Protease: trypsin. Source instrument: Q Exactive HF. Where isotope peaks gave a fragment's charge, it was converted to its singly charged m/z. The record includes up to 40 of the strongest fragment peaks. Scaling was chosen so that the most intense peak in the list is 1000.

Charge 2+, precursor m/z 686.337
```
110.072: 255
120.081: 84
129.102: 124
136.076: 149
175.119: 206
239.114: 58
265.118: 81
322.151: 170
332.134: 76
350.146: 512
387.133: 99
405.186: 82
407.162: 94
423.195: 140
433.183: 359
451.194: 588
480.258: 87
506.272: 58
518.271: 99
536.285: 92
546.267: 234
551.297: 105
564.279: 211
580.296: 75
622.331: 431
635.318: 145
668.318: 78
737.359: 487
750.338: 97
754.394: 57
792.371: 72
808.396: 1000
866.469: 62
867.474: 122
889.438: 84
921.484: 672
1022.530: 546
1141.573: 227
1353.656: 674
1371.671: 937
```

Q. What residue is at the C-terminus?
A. Residue: arginine (R).

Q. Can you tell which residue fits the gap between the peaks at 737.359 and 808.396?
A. It works out to 71.037, which fits alanine (A) (residue mass 71.037).

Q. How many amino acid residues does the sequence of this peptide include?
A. It contains 13 residues.

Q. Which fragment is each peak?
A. 808.396 [y8] | 1371.671 [precursor] | 921.484 [y9] | 451.194 [b4] | 1022.530 [y10] | 350.146 [b3] | 737.359 [y7] | 622.331 [y6] | 433.183 [b4-H2O] | 110.072 [H immonium] | 546.267 [b5-H2O] | 1141.573 [y11-H2O] | 564.279 [b5] | 175.119 [y1] | 322.151 [a3] | 136.076 [Y immonium] | 635.318 [b6] | 551.297 [y5] | 750.338 [b7] | 536.285 [a5] | 480.258 [y4] | 332.134 [b3-H2O] | 580.296 [y11²⁺] | 239.114 [int(TH)]

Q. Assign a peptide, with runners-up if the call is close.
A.
#1 (pyro)-QTHTLADAAAAYR | firm, 99%

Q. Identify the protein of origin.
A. Glycosyl transferase CAP10 domain-containing protein (SMACR_03554, A0A8S9A2T6), residues 151 to 163.

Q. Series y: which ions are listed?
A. y1, y4, y5, y6, y7, y8, y9, y10 and y11.